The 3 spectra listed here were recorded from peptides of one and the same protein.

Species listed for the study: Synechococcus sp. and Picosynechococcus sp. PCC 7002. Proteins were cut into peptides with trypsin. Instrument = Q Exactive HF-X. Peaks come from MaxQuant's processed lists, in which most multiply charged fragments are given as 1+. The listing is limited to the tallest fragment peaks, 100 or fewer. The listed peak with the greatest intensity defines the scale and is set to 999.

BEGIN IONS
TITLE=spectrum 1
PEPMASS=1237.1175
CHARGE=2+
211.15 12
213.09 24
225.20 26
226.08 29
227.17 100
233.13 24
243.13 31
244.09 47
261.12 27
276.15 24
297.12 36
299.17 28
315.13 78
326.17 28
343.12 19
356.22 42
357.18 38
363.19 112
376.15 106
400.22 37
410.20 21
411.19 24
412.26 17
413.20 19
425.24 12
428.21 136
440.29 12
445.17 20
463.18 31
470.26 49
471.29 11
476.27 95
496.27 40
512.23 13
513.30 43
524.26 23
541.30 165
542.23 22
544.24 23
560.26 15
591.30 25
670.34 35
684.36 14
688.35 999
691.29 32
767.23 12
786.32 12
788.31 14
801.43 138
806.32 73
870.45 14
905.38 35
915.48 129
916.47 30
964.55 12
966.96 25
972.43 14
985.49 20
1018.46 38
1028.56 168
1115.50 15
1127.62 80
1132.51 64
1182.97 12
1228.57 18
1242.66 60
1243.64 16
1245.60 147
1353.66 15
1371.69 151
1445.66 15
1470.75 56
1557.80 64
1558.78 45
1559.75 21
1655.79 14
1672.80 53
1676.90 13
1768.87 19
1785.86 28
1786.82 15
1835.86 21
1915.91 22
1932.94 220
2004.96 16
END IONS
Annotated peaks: 276.15 = y2 +EK, 363.19 = y3 +S, 476.27 = y4 +L, 591.30 = y5 +D, 688.35 = y6 +P, 801.43 = y7 +I, 915.48 = y8 +N, 1028.56 = y9 +L, 1127.62 = y10 +V, 1242.66 = y11 +D, 1371.69 = y12 +E, 1470.75 = y13 +V, 1557.80 = y14 +S, 1835.86 = y16 +YD, 1932.94 = y17 +P, 966.96 = y17++, 227.17 = b2 +II, 356.22 = b3 +E, 470.26 = b4 +N, 541.30 = b5 +A, 1445.66 = b13, 1558.78 = b14 +L, 1672.80 = b15 +N, 1785.86 = b16 +I, 670.34 = y6-H2O, 1915.91 = y17-NH3, 524.26 = b5-NH3, 1655.79 = b15-NH3, 1768.87 = b16-NH3, 513.30 = a5, 211.15 = internal-IP, 213.09 = internal-PD, 226.08 = internal-EN-H2O, 233.13 = internal-PY-CO, 243.13 = internal-IE, 244.09 = internal-EN, 261.12 = internal-PY, 297.12 = internal-ENA-H2O, 315.13 = internal-ENA, 326.17 = internal-IPD, 357.18 = internal-IEN, 376.15 = internal-PYD, 413.20 = internal-PDLS, 428.21 = internal-IENA, 463.18 = internal-PYDS, 691.29 = internal-PYDSVE
Potential peptides:
#1 IIENAPYDSVEDVLNIPDLSEK: firm, 99%

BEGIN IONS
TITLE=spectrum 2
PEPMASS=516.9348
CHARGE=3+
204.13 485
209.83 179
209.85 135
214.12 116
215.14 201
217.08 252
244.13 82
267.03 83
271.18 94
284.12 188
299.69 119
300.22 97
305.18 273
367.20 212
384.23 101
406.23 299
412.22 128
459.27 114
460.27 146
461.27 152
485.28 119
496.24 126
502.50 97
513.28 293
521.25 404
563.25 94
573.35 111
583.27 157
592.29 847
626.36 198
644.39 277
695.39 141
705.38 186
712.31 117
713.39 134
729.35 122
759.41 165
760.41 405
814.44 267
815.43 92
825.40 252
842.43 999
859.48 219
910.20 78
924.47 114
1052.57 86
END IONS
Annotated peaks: 204.13 = y2 +GK, 367.20 = y3 +Y, 496.24 = y4 +E, 583.27 = y5 +S, 712.31 = y6 +E, 825.40 = y7 +L, 924.47 = y8 +V, 1052.57 = y9 +K, 214.12 = b2 +VN
Potential peptides:
#1 VNPADKVLESEYGK: firm, 99%

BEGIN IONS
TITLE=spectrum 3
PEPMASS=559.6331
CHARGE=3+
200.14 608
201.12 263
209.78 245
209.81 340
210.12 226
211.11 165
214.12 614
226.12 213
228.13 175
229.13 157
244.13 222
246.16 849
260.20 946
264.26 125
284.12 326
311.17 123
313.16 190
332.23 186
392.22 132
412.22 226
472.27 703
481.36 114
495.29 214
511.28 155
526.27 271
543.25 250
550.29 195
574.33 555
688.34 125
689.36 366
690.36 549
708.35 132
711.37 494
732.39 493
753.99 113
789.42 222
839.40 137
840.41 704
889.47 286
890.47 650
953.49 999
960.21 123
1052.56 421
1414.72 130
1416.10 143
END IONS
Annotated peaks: 332.23 = y3 +GKK, 495.29 = y4 +Y, 711.37 = y6 +SE, 840.41 = y7 +E, 953.49 = y8 +L, 1052.56 = y9 +V, 732.39 = y13++, 789.42 = y14++ +N, 214.12 = b2 +VN, 311.17 = b3 +P, 284.12 = internal-PAD, 412.22 = internal-PADK
Potential peptides:
#1 VNPADKVLESEYGKK: firm, 99%

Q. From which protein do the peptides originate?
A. Photosystem II extrinsic protein U (psbU, P74765, Picosynechococcus sp.).

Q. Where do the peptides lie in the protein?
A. VNPADKVLESEYGK (45-58), VNPADKVLESEYGKK (45-59), IIENAPYDSVEDVLNIPDLSEK (84-105).

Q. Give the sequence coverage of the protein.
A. Sequence coverage is 27% (37 of 138 residues).